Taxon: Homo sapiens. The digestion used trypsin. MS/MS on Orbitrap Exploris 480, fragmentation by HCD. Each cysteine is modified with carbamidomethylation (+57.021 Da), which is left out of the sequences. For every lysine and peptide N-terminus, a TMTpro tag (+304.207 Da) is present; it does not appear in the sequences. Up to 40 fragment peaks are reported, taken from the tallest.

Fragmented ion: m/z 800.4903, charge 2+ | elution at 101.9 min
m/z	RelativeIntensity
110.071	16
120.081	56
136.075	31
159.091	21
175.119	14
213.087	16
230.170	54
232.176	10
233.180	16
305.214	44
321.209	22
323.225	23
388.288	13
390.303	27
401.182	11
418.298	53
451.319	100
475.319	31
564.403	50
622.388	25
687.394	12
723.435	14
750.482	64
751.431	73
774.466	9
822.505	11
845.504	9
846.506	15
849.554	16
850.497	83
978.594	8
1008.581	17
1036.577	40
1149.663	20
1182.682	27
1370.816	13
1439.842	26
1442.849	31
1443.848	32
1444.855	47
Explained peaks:
ion	m/z
immonium F	120.081
immonium W	159.091
tag ion	305.214
a1	390.303
b1	418.298
y1	451.319
b2	475.319
y2	564.403
b3	622.388
a4	723.435
y3	750.482
b4	751.431
a5	822.505
y4	849.554
b5	850.497
y5	978.594
a6	1008.581
b6	1036.577
b7	1149.663
y7	1182.682
Sequence: LGFQ[Deamidated]VWLK
Confidence: 99%
PTMs: deamidation on Q4
Formula: C66[13C]14H124N12[15N]4O17
Precursor mass error: -1.3 ppm
Intensity explained: 65%
Cleavages seen: 7 of 7
From protein: Transgelin (TAGLN, Q01995)
Residues: 50-57
Species: Homo sapiens